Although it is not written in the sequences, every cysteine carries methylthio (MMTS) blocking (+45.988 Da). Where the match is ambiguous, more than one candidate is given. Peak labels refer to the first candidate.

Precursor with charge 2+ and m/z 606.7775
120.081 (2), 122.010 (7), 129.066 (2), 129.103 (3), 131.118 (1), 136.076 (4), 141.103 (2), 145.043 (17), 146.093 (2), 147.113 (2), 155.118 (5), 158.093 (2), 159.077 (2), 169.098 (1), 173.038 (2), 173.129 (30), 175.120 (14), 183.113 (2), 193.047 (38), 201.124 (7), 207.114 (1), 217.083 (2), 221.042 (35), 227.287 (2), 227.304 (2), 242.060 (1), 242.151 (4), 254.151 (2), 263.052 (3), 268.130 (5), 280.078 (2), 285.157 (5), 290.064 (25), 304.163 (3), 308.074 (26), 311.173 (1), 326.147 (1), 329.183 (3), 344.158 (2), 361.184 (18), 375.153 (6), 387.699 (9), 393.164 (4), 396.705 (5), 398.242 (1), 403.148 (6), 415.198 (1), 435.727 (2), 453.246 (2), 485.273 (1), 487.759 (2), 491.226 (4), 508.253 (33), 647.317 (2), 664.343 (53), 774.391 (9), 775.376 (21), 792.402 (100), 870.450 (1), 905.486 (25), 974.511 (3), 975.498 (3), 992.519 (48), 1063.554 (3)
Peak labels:
- y1 +R, 175.120
- y2 +E, 304.163
- y3 +G, 361.184
- y4 +F, 508.253
- y5 +K[Formyl], 664.343
- y6 +Q, 792.402
- y6++, 396.705
- y7 +I, 905.486
- y7++, 453.246
- y8 +S, 992.519
- y9 +A, 1063.554
- b2 +CA, 221.042
- b3 +S, 308.074
- y1-NH3, 158.093
- y3-NH3, 344.158
- y4-NH3, 491.226
- y5-NH3, 647.317
- y6-H2O, 774.391
- y6-NH3, 775.376
- y6-H2O++, 387.699
- y8-H2O, 974.511
- y8-NH3, 975.498
- y8-H2O++, 487.759
- b3-H2O, 290.064
- b4-H2O, 403.148
- a1, 122.010
- a2, 193.047
- a3, 280.078
- int AS, 159.077
- int SI-CO, 173.129
- int SI-H2O, 183.113
- int SI, 201.124
- int IQ, 242.151
- int QK[Formyl], 285.157
- int SIQ-H2O, 311.173
- int SIQ, 329.183
- int IQK[Formyl], 398.242
- int SIQK[Formyl], 485.273
- F immonium, 120.081
ID: CASIQK[Formyl]FGER (prob. 45%) or CASLQK[Formyl]FGER (prob. 45%)
These differ only by I and L, which have the same mass.
Observed mass: 1211.540 Da

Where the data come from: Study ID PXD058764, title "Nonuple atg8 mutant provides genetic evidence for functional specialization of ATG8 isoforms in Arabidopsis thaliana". This one is from Arabidopsis thaliana. The proteins had been digested by trypsin. How were the spectra acquired? On Orbitrap Exploris 480, using HCD.